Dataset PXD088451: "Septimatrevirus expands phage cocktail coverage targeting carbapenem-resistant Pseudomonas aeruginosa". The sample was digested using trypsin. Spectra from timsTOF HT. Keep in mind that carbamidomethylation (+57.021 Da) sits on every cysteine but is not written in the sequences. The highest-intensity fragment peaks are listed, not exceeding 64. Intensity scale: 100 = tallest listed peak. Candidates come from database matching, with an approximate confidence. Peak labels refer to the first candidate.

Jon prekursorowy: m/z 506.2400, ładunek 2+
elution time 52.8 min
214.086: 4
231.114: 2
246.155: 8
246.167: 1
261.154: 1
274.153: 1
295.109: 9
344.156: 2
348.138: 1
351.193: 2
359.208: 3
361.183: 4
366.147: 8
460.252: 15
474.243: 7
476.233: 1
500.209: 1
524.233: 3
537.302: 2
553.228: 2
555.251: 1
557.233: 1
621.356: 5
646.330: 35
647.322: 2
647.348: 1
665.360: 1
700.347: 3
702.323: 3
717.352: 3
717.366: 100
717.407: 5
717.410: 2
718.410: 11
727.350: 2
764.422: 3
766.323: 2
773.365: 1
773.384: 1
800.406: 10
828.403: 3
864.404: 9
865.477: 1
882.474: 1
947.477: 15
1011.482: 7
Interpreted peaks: 231.114 b2-CH4SO, 246.155 y2, 295.109 b2, 344.156 y3-NH3, 348.138 b3-H2O, 361.183 y3, 366.147 b3, 460.252 y4, 474.243 precursor-CH4SO++, 646.330 y5, 700.347 y6-NH3, 702.323 b6-CH4SO, 717.366 y6, 766.323 b6, 773.365 b7-CH4SO, 800.406 y7-CH4SO, 864.404 y7
Putative peptide: FM[Oxidation]AWVDAR (confident, 99%)
Modifications: oxidation on M2 | Monoisotopic mass: 1010.4644 Da | Backbone bonds with an ion: 6 of 7 | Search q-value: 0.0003 | Order not fixed by the main ion series: A7-R8